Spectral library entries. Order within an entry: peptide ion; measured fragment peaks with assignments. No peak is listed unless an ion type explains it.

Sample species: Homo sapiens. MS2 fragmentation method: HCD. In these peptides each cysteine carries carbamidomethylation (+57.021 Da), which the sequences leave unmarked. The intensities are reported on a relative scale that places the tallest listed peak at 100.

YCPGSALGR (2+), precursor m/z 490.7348
70.07, 17 "imm P" | 86.10, 10 "imm L/I" | 127.09, 1 "internal PG-CO" | 133.04, 3 "imm C(cam)" | 136.08, 48 "imm Y" | 155.08, 3 "internal PG"
175.12, 6 "y1" | 232.14, 2 "y2" | 242.11, 2 "internal PGS" | 296.11, 9 "a2" | 313.15, 2 "internal PGSA" | 320.18, 1 "y7-H2O++"
324.10, 17 "b2" | 329.19, 20 "y7++" | 345.22, 2 "y3" | 400.20, 2 "y8-H2O++" | 409.20, 3 "y8++" | 416.26, 2 "y4"
426.24, 1 "internal PGSAL" | 503.29, 4 "y5" | 560.31, 10 "y6" | 639.36, 1 "y7-H2O" | 640.34, 2 "y7-NH3" | 657.37, 100 "y7"
How sure: 0.99

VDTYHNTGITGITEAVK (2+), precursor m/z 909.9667
110.07, 25 "imm H" | 129.10, 11 "y1-H2O" | 130.09, 8 "y1-NH3" | 136.08, 5 "imm Y" | 147.11, 37 "y1" | 231.10, 9 "internal TE"
246.18, 22 "y2" | 252.11, 13 "internal HN" | 298.14, 7 "b3-H2O" | 302.13, 9 "internal TEA" | 316.15, 12 "b3" | 317.22, 32 "y3"
446.26, 11 "y4" | 461.20, 8 "b4-H2O" | 547.31, 32 "y5" | 588.28, 35 "a5" | 616.27, 60 "b5" | 662.35, 22 "y13-NH3++"
670.86, 77 "y13++" | 678.33, 10 "b13-H2O++" | 678.83, 10 "b13-NH3++" | 687.33, 8 "b13++" | 717.40, 17 "y7" | 730.32, 35 "b6"
742.85, 13 "b14-H2O++" | 752.38, 27 "y14++" | 794.41, 11 "y15-NH3++" | 802.92, 52 "y15++" | 813.35, 9 "b7-H2O" | 818.46, 36 "y8"
831.35, 14 "b7" | 888.39, 25 "b8" | 900.96, 36 "precursor-H2O++" | 901.45, 99 "precursor-NH3++" | 988.56, 61 "y10" | 1001.47, 29 "b9"
1089.61, 51 "y11" | 1159.55, 35 "b11" | 1203.66, 100 "y12" | 1272.62, 31 "b12" | 1340.72, 33 "y13" | 1573.75, 28 "b15"
How sure: 0.99

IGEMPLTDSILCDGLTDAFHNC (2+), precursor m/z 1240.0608
183.15, 24 "internal PL-CO" | 211.14, 30 "internal PL" | 293.09, 17 "y2" | 294.18, 17 "internal PLT-H2O" | 300.16, 88 "b3" | 312.19, 19 "internal PLT"
427.22, 47 "internal PLTD" | 430.15, 63 "y3" | 431.20, 25 "b4" | 514.25, 17 "internal PLTDS" | 577.22, 24 "y4" | 627.34, 18 "internal PLTDSI"
641.33, 18 "b6" | 648.25, 44 "y5" | 763.28, 20 "y6" | 857.40, 21 "b8" | 864.32, 39 "y7" | 944.43, 18 "b9"
1024.96, 74 "y18++" | 1034.44, 78 "y9" | 1057.52, 17 "b10" | 1090.49, 19 "y19++" | 1149.46, 46 "y10" | 1309.49, 87 "y11"
1422.58, 100 "y12" | 1535.67, 19 "y13" | 1622.70, 54 "y14" | 1737.72, 43 "y15" | 1838.77, 51 "y16" | 2048.90, 56 "y18"
How sure: 0.99

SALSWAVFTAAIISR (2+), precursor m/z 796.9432
115.09, 3 "internal AA-CO" | 120.08, 4 "imm F" | 131.08, 3 "a2" | 143.08, 6 "internal AA" | 159.08, 13 "b2" | 159.09, 13 "imm W"
175.12, 4 "y1" | 201.12, 6 "internal LS" | 244.13, 3 "internal TAA" | 258.12, 4 "internal WA" | 262.15, 4 "y2" | 272.16, 12 "b3"
274.12, 9 "internal SW" | 341.18, 15 "b4-H2O" | 345.16, 6 "internal SWA" | 359.19, 14 "b4" | 375.23, 12 "y3" | 488.32, 11 "y4"
527.26, 11 "b5-H2O" | 559.35, 17 "y5" | 598.30, 15 "b6-H2O" | 616.31, 9 "b6" | 630.39, 23 "y6" | 731.44, 42 "y7"
861.49, 3 "y8-NH3" | 878.51, 100 "y8" | 977.58, 80 "y9" | 1048.61, 84 "y10" | 1234.69, 18 "y11" | 1235.70, 22 "y11 M+1"
1321.73, 18 "y12" | 1322.73, 23 "y12 M+1"
How sure: 0.99

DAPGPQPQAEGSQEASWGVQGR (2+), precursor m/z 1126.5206
102.05, 1 "imm E" | 155.08, 3 "internal PG" | 175.12, 3 "y1" | 187.07, 2 "b2" | 201.09, 2 "internal AE" | 226.12, 11 "internal PQ"
232.14, 9 "y2" | 266.11, 3 "b3-H2O" | 270.11, 2 "internal EAS-H2O" | 288.12, 3 "internal EAS" | 341.15, 3 "b4" | 360.20, 9 "y3"
380.19, 40 "internal PGPQ" | 459.27, 2 "y4" | 516.29, 12 "y5" | 548.25, 2 "b6-H2O" | 566.25, 5 "b6" | 605.30, 4 "internal PGPQPQ"
702.37, 6 "y6" | 789.39, 5 "y7" | 843.89, 11 "y16++" | 860.43, 5 "y8" | 956.44, 5 "y18++" | 984.96, 2 "y19++"
989.47, 4 "y9" | 1024.48, 4 "y20-H2O++" | 1024.98, 10 "y20-NH3++" | 1033.48, 100 "y20++" | 1118.00, 2 "precursor-NH3++" | 1261.59, 12 "y12"
1390.62, 5 "y13" | 1461.67, 7 "y14" | 1686.78, 23 "y16"
How sure: 0.99

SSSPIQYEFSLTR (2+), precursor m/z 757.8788
120.08, 9 "imm F" | 136.08, 10 "imm Y" | 147.08, 3 "a2" | 157.06, 10 "b2-H2O" | 157.10, 8 "internal SP-CO" | 175.07, 4 "b2"
175.12, 18 "y1" | 183.15, 57 "internal PI-CO" | 185.09, 12 "internal SP" | 211.14, 24 "internal PI" | 242.15, 6 "internal IQ" | 244.09, 14 "b3-H2O"
276.17, 7 "y2" | 280.17, 15 "internal SPI-H2O" | 298.18, 6 "internal SPI" | 339.20, 24 "internal PIQ" | 341.14, 7 "b4-H2O" | 359.16, 6 "b4"
389.25, 5 "y3" | 421.17, 3 "internal QYE" | 426.23, 5 "internal SPIQ" | 476.28, 14 "y4" | 513.26, 9 "y8-H2O++" | 618.82, 3 "y10-NH3++"
623.35, 24 "y5" | 627.33, 10 "y10++" | 752.39, 36 "y6" | 915.46, 90 "y7" | 1025.50, 13 "y8-H2O" | 1026.49, 25 "y8-NH3"
1043.51, 100 "y8" | 1156.60, 30 "y9" | 1253.65, 39 "y10" | 1340.68, 6 "y11"
How sure: 0.99